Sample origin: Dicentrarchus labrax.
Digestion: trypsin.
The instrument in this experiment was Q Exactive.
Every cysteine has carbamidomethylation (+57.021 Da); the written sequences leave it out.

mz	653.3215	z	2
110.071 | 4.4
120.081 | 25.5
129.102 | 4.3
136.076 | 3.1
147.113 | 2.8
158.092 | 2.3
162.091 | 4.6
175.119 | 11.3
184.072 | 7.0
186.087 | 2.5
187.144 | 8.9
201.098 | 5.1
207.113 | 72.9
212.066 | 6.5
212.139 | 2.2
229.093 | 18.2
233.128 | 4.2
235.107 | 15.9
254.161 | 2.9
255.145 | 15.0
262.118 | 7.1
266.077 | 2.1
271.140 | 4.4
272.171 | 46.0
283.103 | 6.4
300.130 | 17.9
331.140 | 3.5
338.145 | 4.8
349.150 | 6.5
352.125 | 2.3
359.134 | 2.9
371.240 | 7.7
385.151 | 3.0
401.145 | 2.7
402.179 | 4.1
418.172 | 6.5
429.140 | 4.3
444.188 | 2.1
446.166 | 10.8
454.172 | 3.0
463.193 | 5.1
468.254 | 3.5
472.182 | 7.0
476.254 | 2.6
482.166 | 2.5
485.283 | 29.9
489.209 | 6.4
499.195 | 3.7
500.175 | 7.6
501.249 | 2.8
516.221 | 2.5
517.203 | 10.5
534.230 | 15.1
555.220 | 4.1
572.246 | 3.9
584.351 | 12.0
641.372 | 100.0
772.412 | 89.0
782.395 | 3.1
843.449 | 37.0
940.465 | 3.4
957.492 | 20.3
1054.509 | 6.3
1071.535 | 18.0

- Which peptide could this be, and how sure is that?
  {"SFNNAMGVNVPR": 0.99}

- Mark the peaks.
  immonium F	120.081
y1-NH3	158.092
y1	175.119
NA internal	186.087
NN-CO internal	201.098
a2	207.113
NN internal	229.093
b2	235.107
y2-H2O	254.161
y2-NH3	255.145
FN internal	262.118
GVN internal	271.140
y2	272.171
NNA internal	300.130
b3-H2O	331.140
b3	349.150
y3	371.240
MGVN internal	402.179
b4-NH3	446.166
b4	463.193
y4-NH3	468.254
y4	485.283
b5-H2O	516.221
b5-NH3	517.203
b5	534.230
y5	584.351
y6	641.372
y7	772.412
y8	843.449
y9-NH3	940.465
y9	957.492
y10-NH3	1054.509
y10	1071.535

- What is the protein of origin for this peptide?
  UTP--glucose-1-phosphate uridylyltransferase (LOC127355046, A0A8C4E224), residues 379 to 390.